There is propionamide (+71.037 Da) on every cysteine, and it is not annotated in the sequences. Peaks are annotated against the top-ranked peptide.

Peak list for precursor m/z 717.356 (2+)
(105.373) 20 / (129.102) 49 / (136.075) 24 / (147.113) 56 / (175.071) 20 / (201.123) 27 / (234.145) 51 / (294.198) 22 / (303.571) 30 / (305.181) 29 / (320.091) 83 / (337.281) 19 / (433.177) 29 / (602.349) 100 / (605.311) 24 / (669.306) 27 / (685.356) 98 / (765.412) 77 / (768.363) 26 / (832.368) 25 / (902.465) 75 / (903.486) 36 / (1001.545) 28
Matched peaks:
ion	m/z
y1 +K	147.113
y2 +S	234.145
y3 +A	305.181
y6 +PSL	602.349
y7 +Y	765.412
y8 +H	902.465
y9 +V	1001.545
b3 +GM(ox)D	320.091
b4 +L	433.177
b6 +VH	669.306
b7 +Y	832.368
y1-H2O	129.102
b7-CH4SO	768.363
precursor-CH4SO(2+)	685.356
int. SL	201.123
imm. Y	136.075
Match: GM(ox)DLVHYPSLASK
Match probability: 99%
Could also be: n/a
Molecular formula: C63H100N16O20S
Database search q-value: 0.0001
Organism: Bos taurus
Order not fixed by the main ion series: G1-D3, P8-L10

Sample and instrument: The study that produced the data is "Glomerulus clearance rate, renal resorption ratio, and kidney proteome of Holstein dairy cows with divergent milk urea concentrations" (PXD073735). Derived from Bos taurus. Sample details: strain: German Holstein; material: kidney cortex and medulla; medium: total mixed ration, 15% crude protein. The digestion used trypsin. Instrument used: Q Exactive HF.